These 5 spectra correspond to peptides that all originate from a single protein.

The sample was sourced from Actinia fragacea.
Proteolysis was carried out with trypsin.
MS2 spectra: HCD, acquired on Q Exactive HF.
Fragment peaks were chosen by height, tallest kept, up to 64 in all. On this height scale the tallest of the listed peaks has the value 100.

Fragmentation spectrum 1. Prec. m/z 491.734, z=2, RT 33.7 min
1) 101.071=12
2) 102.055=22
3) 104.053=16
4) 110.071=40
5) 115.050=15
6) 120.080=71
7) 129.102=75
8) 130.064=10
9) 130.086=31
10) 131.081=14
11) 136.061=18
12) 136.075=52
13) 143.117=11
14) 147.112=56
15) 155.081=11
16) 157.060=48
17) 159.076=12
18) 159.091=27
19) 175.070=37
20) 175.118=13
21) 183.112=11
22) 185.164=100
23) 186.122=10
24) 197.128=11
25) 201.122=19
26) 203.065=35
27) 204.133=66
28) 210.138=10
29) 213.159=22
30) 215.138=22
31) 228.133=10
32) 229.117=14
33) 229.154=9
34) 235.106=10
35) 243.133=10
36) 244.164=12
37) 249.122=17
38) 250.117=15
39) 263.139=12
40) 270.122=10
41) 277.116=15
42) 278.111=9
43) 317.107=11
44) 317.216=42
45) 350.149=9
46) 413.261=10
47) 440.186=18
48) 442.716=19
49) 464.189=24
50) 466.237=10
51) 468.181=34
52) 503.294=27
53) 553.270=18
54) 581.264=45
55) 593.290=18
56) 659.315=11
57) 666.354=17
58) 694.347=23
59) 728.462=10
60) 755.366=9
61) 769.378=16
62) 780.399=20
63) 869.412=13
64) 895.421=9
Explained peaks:
y1-H2O 129.102
y1-NH3 130.086
imm(Y) 136.075
y1 147.112
imm(W) 159.091
a2 175.070
y2-H2O 186.122
b2 203.065
y2 204.133
b3 317.107
y3 317.216
internal NYW 464.189
y4 503.294
y5 666.354
y6 780.399
y7 895.421
Candidates:
#1 SDNYWLGK	99%

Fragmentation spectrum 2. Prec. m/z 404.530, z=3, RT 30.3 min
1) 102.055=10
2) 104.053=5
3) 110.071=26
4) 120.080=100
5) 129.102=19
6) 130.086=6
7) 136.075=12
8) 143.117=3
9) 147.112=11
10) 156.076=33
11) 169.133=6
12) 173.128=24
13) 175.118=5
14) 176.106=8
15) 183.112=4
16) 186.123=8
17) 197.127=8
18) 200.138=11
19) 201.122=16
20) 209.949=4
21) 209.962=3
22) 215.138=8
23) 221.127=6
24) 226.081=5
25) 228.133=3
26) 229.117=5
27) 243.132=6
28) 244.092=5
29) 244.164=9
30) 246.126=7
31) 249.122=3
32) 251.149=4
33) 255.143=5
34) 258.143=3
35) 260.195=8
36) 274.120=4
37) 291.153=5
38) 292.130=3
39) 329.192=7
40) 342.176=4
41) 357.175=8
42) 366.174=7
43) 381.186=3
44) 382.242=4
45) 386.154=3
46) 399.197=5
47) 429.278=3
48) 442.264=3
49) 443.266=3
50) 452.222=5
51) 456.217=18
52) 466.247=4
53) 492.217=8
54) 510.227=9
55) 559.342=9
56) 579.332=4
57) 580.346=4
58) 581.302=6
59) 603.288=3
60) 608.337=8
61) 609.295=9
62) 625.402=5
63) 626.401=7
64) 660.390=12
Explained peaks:
imm(H) 110.071
imm(F) 120.080
y1 156.076
a2 201.122
b2 229.117
internal LH 251.149
y2 255.143
y3 342.176
b3 366.174
y4-H2O 381.186
y4 399.197
y5 456.217
b5-H2O 492.217
b5 510.227
a6 581.302
y6 603.288
b6 609.295
Candidates:
#1 DLHSGVFGGSVH	99%

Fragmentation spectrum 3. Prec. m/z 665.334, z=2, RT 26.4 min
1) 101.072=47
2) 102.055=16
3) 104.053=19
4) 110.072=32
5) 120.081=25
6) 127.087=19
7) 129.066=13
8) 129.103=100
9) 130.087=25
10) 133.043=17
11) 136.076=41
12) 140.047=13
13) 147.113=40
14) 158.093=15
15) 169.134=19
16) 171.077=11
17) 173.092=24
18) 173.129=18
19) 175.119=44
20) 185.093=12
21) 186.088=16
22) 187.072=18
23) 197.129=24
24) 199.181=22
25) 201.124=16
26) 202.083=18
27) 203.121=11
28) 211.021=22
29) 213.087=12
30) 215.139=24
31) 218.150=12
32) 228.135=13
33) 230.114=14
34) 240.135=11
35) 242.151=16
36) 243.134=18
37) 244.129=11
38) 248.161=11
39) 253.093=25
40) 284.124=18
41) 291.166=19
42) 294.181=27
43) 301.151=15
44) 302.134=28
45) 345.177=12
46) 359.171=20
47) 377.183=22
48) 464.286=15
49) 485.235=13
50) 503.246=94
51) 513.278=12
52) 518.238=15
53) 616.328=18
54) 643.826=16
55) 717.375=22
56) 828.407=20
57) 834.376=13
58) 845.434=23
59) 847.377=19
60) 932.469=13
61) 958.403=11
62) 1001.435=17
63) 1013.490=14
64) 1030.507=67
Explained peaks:
imm(Q) 101.072
y1-H2O 129.103
y1-NH3 130.087
y1 147.113
b2 187.072
y3 291.166
b5 485.235
y5 503.246
y6 616.328
y7 717.375
y8-NH3 828.407
y8 845.434
y10-NH3 1013.490
y10 1030.507
Candidates:
#1 ADIGQQTLPDGSK	99%

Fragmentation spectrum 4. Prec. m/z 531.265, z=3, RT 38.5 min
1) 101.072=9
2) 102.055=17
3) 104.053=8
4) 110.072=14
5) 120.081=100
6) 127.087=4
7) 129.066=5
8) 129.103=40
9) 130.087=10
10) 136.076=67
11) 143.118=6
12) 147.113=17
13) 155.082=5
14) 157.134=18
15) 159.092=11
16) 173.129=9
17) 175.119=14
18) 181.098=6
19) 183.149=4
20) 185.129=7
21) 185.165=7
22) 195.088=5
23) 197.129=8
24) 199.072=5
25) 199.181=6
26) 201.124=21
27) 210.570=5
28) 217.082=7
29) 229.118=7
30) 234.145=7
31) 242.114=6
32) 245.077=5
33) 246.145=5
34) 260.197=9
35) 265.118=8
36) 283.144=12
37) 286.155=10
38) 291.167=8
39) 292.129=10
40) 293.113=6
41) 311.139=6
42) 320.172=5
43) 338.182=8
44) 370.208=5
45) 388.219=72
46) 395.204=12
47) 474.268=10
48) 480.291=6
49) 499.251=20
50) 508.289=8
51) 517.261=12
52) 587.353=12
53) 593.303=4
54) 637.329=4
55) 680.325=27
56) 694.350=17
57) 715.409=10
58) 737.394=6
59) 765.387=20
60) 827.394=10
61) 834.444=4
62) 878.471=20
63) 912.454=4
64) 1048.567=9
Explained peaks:
internal GA-CO 101.072
imm(E) 102.055
imm(H) 110.072
imm(F) 120.081
internal PG-CO 127.087
internal GA 129.066
y1-H2O 129.103
y1-NH3 130.087
imm(Y) 136.076
y1 147.113
internal PG 155.082
a2 173.129
internal HG 195.088
b2 201.124
y2 234.145
internal PGS 242.114
internal YE-CO 265.118
internal FY-CO 283.144
y3 291.167
internal YE 293.113
internal FY 311.139
b3-H2O 320.172
b3 338.182
y4-H2O 370.208
y4 388.219
b4 395.204
a5 480.291
y5-H2O 499.251
b5 508.289
y5 517.261
b6 637.329
y6 680.325
b7 694.350
a8 737.394
b8 765.387
y7 827.394
b9 912.454
Candidates:
#1 SIHGIEGAFYEPGSK	99%

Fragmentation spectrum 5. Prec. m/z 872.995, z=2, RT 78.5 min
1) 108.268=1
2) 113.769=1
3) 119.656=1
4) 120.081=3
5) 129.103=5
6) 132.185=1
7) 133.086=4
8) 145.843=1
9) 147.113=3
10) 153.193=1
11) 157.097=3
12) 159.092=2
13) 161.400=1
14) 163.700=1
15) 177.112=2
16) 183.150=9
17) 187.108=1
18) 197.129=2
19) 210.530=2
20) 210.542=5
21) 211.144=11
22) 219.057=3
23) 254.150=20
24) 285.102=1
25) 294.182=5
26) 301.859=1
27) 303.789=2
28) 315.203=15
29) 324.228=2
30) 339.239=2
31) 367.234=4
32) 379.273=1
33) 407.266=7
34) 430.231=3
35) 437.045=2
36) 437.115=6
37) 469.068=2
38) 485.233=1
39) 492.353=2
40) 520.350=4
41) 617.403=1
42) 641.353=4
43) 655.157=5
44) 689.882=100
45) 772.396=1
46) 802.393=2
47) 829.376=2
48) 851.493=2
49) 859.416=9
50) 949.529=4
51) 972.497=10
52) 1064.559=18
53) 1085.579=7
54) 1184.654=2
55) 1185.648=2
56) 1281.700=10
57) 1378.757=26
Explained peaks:
a1 129.103
y1 147.113
b1 157.097
internal PL-CO 183.150
internal PV 197.129
internal PL 211.144
b2 254.150
internal PPV 294.182
y3 315.203
a3 339.239
b3 367.234
internal LPPV 407.266
y4 430.231
internal PPVIL 520.350
internal PLPPVI 617.403
y13(2+) 641.353
y14(2+) 689.882
y8 802.393
y9 859.416
y10 972.497
y11 1085.579
y12 1184.654
y12 isotope 1185.648
y13 1281.700
y14 1378.757
Candidates:
#1 [+43.0058]-LPLPPVILGSLGDDPAK	85%

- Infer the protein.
  Cytosolic non-specific dipeptidase-like isoform X1 (LOC116307316, A0A6P8J1E9, Actinia tenebrosa).

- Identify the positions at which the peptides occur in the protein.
  ADIGQQTLPDGSK (64-76), LPLPPVILGSLGDDPAK (77-93), SDNYWLGK (196-203), DLHSGVFGGSVH (228-239), SIHGIEGAFYEPGSK (317-331).

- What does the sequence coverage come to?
  Coverage by residue: 65 of 475 (14%).